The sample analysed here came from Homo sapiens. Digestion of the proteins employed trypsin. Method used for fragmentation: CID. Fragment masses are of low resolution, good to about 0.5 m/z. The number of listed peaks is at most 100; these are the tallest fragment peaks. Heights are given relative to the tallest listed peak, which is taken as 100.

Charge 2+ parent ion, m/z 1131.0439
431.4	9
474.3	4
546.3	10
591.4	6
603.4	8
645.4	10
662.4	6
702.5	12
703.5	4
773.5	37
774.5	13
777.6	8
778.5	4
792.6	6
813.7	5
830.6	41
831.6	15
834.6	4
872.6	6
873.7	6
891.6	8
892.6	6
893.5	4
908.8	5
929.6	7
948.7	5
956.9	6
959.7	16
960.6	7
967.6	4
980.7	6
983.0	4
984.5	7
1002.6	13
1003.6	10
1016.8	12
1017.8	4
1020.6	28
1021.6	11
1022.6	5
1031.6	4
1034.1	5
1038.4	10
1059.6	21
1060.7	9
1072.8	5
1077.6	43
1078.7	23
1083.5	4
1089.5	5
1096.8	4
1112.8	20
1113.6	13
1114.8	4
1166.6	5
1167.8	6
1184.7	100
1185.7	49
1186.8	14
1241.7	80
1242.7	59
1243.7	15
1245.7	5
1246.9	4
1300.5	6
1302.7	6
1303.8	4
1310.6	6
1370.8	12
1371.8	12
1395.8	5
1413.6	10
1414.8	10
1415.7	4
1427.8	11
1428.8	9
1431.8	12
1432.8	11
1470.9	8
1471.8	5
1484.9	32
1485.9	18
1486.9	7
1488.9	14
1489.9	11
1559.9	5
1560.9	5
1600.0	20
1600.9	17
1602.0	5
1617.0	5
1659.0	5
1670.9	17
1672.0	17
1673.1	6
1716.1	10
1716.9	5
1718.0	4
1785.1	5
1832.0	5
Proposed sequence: VSYQLADGGE[+57.0215]PQSVQVDGQAR (60%); else VSYQLADGGEPQSVQVD[+57.0215]GQAR (5%)
The peaks do not settle the modification site.
Peaks accounted for (best match): y11 at 1184.7, y11 M+1 at 1185.7, b10 at 1077.6, y7 at 773.5, y14 at 1484.9, b10 M+1 at 1078.7, b10-H2O at 1059.6, y15 at 1600.0, y14 M+1 at 1485.9, y16 at 1670.9, y15 M+1 at 1600.9, y16 M+1 at 1672.0, y9 at 959.7, b14 at 1488.9, y7 M+1 at 774.5, b13-H2O at 1371.8, y12 at 1370.8, y13 at 1427.8, b14 M+1 at 1489.9, y6 or b6-NH3 at 645.4, y19^2+ at 1038.4, y5 at 546.3, y4 at 431.4, b10-H2O M+1 at 1060.7, y13 M+1 at 1428.8, b7 at 777.6, b9 at 891.6, b14-H2O at 1470.9, y9 M+1 at 960.6, y8 at 872.6, b5 at 591.4, b12 at 1302.7, b6 at 662.4, y11-H2O at 1166.6, b15 at 1617.0, b12 M+1 at 1303.8, b7 M+1 at 778.5, b8 at 834.6